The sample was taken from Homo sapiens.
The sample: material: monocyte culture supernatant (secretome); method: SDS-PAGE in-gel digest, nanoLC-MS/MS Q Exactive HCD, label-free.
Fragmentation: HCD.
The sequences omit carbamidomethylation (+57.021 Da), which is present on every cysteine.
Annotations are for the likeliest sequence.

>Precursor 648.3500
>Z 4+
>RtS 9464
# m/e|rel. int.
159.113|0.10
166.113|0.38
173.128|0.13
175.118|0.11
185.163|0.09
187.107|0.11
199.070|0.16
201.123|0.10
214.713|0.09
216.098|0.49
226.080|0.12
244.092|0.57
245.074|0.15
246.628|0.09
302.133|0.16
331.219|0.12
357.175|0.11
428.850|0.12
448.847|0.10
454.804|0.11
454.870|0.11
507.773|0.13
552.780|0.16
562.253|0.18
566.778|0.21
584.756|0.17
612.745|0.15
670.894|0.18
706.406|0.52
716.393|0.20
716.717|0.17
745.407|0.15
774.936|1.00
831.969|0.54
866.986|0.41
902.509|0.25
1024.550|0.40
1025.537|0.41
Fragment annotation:
y1: 175.118
y2: 331.219
y2(2+): 166.113
y12(2+): 670.894
y13(2+): 706.406
y14(2+): 774.936
y16(2+): 866.986
y17(2+): 902.509
y19(2+): 1024.550
y20(3+): 716.393
y21(3+): 745.407
b2: 244.092
b3: 357.175
b2-H2O: 226.080
a2: 216.098
internal-SV-CO: 159.113
internal-LS-CO: 173.128
internal-SV: 187.107
internal-LS: 201.123
internal-DE: 245.074
internal-SVD: 302.133
Hits:
#1 NELSVDEAALHAAVIAINEAIDRR | probable
PTMs: none
Elemental formula: C110H184N34O38
Calculated monoisotopic mass: 2589.3511 Da
Bonds covered: 11 of 23
Taxon: Homo sapiens
Order taken from the database: N1-E2, D6-E7, A9-L10, A13-D22